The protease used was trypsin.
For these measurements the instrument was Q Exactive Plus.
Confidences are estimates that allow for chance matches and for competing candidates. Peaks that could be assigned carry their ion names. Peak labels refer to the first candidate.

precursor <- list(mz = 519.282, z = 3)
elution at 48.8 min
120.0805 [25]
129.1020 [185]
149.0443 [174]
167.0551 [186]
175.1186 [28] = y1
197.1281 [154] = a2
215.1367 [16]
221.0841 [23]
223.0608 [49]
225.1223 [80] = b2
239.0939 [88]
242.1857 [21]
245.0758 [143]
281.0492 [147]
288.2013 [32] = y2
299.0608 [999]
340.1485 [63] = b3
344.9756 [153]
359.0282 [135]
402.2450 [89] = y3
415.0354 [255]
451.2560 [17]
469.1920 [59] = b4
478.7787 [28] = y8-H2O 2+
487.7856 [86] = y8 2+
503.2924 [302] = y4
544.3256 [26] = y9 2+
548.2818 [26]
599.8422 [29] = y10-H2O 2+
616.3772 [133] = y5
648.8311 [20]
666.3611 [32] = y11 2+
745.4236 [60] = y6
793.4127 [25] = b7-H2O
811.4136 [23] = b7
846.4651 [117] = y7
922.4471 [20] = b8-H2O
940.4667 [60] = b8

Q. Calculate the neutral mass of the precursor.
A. 1554.824 Da. Working: subtract the proton mass 1.00728 from the m/z, then multiply by 3.

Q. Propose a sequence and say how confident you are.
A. [Gln->pyro-Glu]-QLDELKTELTNLR (very strong)

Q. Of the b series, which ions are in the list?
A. b2, b3, b4, b7 and b8.